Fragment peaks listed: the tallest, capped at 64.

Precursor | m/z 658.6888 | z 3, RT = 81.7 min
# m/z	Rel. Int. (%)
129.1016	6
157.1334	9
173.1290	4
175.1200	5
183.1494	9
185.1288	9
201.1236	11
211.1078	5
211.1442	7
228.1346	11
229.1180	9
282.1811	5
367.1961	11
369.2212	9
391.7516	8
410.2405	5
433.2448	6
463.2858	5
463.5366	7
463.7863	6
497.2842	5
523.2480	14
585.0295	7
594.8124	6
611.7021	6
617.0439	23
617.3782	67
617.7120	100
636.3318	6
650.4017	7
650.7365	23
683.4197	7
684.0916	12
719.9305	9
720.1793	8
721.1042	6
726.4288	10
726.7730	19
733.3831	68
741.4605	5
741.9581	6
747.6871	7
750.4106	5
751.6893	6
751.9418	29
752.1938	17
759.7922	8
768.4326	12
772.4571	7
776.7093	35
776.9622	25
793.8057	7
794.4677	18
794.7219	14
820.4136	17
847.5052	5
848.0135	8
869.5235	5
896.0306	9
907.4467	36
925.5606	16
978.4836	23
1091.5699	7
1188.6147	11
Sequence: VQSLLASSPLASSPLSSSSR, high
Modified residues: none
Formula: C83H144N24O31
Monoisotopic mass: 1973.0429 Da
Error: +0.8 ppm
Backbone bonds with an ion: 10 of 19
Residues whose order the peaks leave open: V1-Q2, S3-S8
Fragment assignments:
175.12  y1
211.11  b2-NH3
228.13  b2
282.18  internal PLA
367.20  y7++
410.24  b4-H2O
523.25  y5
594.81  y12++
636.33  y6
733.38  y7
768.43  b8-H2O
820.41  y8
907.45  y9
978.48  y10
1091.57  y11
1188.61  y12

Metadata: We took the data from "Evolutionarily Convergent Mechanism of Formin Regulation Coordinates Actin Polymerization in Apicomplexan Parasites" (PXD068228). The sample was taken from Toxoplasma gondii ME49. Conditions of this sample: strain: ME49; extract: in-gel tryptic digest. Enzyme used for proteolysis: trypsin. Spectrometer: Orbitrap Eclipse.